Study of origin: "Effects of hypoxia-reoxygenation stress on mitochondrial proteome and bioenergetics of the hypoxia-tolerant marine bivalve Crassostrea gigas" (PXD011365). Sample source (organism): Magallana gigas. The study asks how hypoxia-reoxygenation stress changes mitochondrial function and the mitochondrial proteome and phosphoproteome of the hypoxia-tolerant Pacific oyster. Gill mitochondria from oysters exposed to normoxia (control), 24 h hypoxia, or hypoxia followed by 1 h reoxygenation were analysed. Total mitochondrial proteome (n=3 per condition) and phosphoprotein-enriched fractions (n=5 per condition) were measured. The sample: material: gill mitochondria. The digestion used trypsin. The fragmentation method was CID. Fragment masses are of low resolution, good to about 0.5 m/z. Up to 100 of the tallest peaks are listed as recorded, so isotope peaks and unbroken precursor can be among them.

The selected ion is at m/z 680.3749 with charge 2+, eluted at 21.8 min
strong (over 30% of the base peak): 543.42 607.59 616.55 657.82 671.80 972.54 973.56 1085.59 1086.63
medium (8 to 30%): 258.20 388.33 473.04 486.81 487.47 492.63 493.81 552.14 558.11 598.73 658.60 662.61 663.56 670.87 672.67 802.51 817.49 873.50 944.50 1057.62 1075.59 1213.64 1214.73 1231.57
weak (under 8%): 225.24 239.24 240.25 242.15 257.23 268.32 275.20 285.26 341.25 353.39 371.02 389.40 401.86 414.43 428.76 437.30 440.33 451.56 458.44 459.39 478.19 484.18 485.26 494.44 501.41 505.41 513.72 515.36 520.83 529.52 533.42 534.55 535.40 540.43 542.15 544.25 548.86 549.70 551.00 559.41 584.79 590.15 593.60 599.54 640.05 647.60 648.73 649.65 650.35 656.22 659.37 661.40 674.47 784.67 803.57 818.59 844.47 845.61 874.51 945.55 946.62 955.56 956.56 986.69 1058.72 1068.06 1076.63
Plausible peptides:
1. KREEMQAVLQK (confident)
Modified residues: none; Monoisotopic mass: 1358.7340 Da; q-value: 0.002; Measured neutral mass: 1358.735 Da; Order not shown by the fragments: none
Fragment annotation: y(2)-NH3 (258.20), b(2)-NH3 (268.32), y(2) (275.20), b(2) (285.26), y(3) (388.33), y(3) iso1 (389.40), b(3) (414.43), b(8) 2+ (486.81), y(4) (487.47), a(4) (515.36), b(4) (543.42), b(4) iso1 (544.25), b(10) 2+ or y(10)-H2O 2+ (607.59), y(10) 2+ (616.55), precursor-H2O 2+ (671.80), b(5) (674.47), b(6) (802.51), b(6) iso1 (803.57), y(7) (817.49), y(7) iso1 (818.59), b(7) (873.50), b(7) iso1 (874.51), a(8) (944.50), b(8)-NH3 (955.56), b(8)-NH3 iso1 (956.56), b(8) (972.54), b(8) iso1 (973.56), y(9)-H2O or a(9) (1057.62), y(9) (1075.59), y(9) iso1 (1076.63), b(9) (1085.59), b(9) iso1 (1086.63), b(10) (1213.64), b(10) iso1 (1214.73), y(10) (1231.57)